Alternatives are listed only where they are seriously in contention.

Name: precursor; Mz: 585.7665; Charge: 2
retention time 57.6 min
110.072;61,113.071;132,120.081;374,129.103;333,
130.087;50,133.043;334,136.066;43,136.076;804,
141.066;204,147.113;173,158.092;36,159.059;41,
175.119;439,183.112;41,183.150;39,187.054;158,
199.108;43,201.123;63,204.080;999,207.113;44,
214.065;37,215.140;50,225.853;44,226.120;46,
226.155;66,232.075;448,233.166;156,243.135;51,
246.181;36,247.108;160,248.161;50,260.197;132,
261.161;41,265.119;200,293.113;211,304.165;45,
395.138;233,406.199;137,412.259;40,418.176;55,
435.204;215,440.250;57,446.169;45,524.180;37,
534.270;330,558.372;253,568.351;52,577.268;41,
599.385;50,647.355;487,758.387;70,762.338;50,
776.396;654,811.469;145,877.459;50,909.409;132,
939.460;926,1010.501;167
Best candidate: C[Carbamidomethyl]AYELVMER
Confidence: 99%
Elemental formula: C49H79N13O16S2; Mass error: -2.1 ppm; Explained intensity: 67%; Bond coverage: 8 of 8; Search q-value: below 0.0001; Protein match: NADH dehydrogenase [ubiquinone] 1 beta subcomplex subunit 7 (LOC101255084, A0A3Q7FZJ2); Residues: 61-69; Taxon: Solanum lycopersicum; Order not fixed by the main ion series: none
Ion assignments:
133.043: a1
136.076: Y immonium
158.092: y1-NH3
175.119: y1
204.080: a2
214.065: b2-H2O
215.140: internal EL-CO
232.075: b2
243.135: internal EL
265.119: internal YE-CO
293.113: internal YE
304.165: y2
395.138: b3
406.199: internal YEL
418.176: y3-NH3
435.204: y3
524.180: b4
534.270: y4
647.355: y5
758.387: y6-H2O
776.396: y6
939.460: y7
1010.501: y8

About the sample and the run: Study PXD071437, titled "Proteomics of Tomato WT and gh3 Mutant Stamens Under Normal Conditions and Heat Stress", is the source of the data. The origin of the sample is Solanum lycopersicum. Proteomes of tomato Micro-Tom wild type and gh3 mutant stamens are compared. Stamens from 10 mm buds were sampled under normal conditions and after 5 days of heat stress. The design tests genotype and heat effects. Conditions of this sample: strain: Micro-Tom; material: stamens from 10 mm floral buds. Digest: trypsin. The experiment used Q Exactive as its mass spectrometer.